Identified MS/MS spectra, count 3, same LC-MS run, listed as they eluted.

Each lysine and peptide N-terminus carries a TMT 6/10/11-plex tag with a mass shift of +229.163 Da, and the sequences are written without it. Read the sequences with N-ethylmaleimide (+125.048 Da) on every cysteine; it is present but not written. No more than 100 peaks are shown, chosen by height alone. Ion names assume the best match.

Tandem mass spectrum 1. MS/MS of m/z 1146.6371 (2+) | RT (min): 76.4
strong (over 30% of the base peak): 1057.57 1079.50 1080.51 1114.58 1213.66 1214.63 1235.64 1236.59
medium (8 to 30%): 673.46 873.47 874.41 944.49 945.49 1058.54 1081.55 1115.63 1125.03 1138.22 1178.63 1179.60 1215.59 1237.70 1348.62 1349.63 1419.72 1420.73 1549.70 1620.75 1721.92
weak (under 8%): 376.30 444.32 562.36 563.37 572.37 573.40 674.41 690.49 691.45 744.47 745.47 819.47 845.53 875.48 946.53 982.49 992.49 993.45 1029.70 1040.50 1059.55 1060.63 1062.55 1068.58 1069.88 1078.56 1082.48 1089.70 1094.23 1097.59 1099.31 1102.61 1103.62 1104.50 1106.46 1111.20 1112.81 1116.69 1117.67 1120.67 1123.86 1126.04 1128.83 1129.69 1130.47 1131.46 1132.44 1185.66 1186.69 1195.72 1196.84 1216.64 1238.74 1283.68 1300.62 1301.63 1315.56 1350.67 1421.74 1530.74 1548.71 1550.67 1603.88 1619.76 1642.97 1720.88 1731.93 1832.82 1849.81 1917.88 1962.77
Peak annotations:
y(1): 376.30
b(2): 444.32
y(2): 562.36
y(2) isotope: 563.37
b(3): 572.37
b(4): 673.46
b(4) isotope: 674.41
y(3): 690.49
y(3) isotope: 691.45
b(5): 744.47
b(5) isotope: 745.47
y(4): 819.47
a(6): 845.53
b(6): 873.47
b(7): 944.49
b(7) isotope: 945.49
y(5): 982.49
b(8)-NH3: 1040.50
b(8): 1057.57
y(6)-NH3: 1062.55
y(6): 1079.50
b(9)-NH3: 1097.59
b(9): 1114.58
b(9) isotope: 1115.63
y(7): 1178.63
a(10): 1185.66
b(10)-H2O: 1195.72
b(10): 1213.66
y(8): 1235.64
y(9): 1348.62
y(10): 1419.72
y(11)-H2O: 1530.74
y(11): 1548.71
y(12): 1619.76
y(13): 1720.88
Candidate peptides:
1) TIQTAEALGVPYEQWK, probability 99%

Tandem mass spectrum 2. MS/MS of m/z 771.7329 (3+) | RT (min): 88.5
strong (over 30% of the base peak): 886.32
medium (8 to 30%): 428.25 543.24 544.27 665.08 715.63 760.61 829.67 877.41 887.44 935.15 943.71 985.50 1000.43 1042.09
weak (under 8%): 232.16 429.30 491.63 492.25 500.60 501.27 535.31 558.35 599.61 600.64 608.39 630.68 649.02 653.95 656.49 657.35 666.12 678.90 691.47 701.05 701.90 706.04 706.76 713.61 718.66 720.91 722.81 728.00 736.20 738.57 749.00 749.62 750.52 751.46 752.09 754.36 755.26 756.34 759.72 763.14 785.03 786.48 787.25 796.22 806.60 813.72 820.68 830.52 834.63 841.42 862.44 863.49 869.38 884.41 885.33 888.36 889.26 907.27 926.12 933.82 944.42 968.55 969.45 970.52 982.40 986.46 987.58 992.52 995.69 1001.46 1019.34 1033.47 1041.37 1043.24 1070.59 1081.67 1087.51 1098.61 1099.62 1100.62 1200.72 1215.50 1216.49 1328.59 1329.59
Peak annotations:
y(2): 232.16
y(4): 428.25
y(4) isotope: 429.30
a(2): 501.27
y(5): 543.24
b(10)++: 665.08
b(11)++: 715.63
b(5): 786.48
b(13)++: 829.67
b(6)-H2O: 869.38
b(14)-H2O++ or b(14)-NH3++: 877.41
y(8): 884.41
b(14)++: 886.32
b(15)++: 943.71
y(9): 985.50
y(9) isotope: 986.46
b(7): 1000.43
b(7) isotope: 1001.46
b(8): 1087.51
y(10): 1098.61
y(10) isotope: 1099.62
b(9): 1215.50
b(10): 1328.59
Candidate peptides:
1) ACADATLSQITNNIDPVGR, probability 99%

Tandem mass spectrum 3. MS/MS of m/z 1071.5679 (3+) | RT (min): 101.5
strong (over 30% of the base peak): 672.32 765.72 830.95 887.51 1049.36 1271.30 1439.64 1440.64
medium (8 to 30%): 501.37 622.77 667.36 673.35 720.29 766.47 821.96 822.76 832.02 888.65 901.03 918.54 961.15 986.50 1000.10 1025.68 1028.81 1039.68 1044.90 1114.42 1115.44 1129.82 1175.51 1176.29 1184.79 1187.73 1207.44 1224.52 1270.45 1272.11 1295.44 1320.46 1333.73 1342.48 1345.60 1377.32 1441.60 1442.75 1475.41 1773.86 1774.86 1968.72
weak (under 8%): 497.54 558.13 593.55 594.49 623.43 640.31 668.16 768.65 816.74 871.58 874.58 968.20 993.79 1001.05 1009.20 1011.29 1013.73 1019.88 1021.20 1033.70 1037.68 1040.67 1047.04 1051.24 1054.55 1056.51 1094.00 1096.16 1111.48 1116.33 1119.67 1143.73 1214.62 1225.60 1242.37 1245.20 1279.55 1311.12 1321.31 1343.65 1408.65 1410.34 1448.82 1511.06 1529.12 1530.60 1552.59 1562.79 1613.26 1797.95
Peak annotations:
b(5)++: 501.37
b(7)++: 622.77
y(6): 672.32
y(6) isotope: 673.35
y(12)++: 720.29
b(9)++: 765.72
b(10)++: 830.95
b(11)++: 887.51
y(8): 986.50
b(13)++: 1000.10
b(14)++: 1049.36
b(6)-H2O: 1111.48
b(15)++: 1114.42
b(6): 1129.82
b(16)++: 1207.44
y(10): 1214.62
b(17)++: 1271.30
y(11): 1342.48
y(12): 1439.64
y(12) isotope: 1440.64
y(13): 1552.59
b(11): 1773.86
b(11) isotope: 1774.86
y(16): 1968.72
Candidate peptides:
1) EKLGDQDVWMLPQVEWQPGETLR, probability 99%

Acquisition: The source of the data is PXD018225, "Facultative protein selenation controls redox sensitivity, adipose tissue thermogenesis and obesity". Organism: Mus musculus. Proteolytic enzyme: trypsin. Spectra were recorded on LTQ Orbitrap Velos using CID fragmentation. The fragment scans are low resolution (about ±0.5 m/z).